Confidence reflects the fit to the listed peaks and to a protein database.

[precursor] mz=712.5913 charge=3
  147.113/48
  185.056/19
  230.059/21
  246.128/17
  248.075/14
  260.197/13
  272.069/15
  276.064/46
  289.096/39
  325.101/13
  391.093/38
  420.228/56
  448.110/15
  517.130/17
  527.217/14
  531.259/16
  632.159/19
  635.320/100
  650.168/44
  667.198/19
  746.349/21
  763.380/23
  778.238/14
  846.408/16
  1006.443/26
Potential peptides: {"C[+57.0215]DDGSDQC[+57.0215]QC[+57.0215]M[+15.9949]QSQC[+57.0215]IK": "99%"}
PTMs: carbamidomethylation on C1, carbamidomethylation on C8, carbamidomethylation on C10, oxidation on M11 and carbamidomethylation on C15; Formula: C77H126N26O35S5; Calculated mass: 2134.7482 Da; Intensity explained: 85%; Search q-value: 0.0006; Protein: Alpha-macroglobulin receptor-binding domain-containing protein (DPMN_187016, A0A9D4DN83); Position in protein: 228-244; Organism: Dreissena polymorpha; Measured neutral mass: 2134.752 Da; Residues whose order the peaks leave open: C1-D2, S5-D6, C8-M11, S13-Q14
Matched peaks:
- y5, 635.320
- y3, 420.228
- y1, 147.113
- b2, 276.064
- b6, 650.168
- int. QC[+57.0215], 289.096
- b3, 391.093
- y8-CH4SO, 1006.443
- y6, 763.380
- y6-NH3, 746.349
- b6-H2O, 632.159
- b5-H2O, 517.130
- y7-CH4SO, 846.408
- y4-NH3, 531.259
- b4, 448.110
- b7, 778.238
- a2, 248.075
- y8-NH3 2+, 527.217
- y2, 260.197

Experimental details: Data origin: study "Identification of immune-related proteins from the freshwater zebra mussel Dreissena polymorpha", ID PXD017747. Sample source (organism): Dreissena polymorpha. Digest: trypsin. For these measurements the instrument was Q Exactive HF.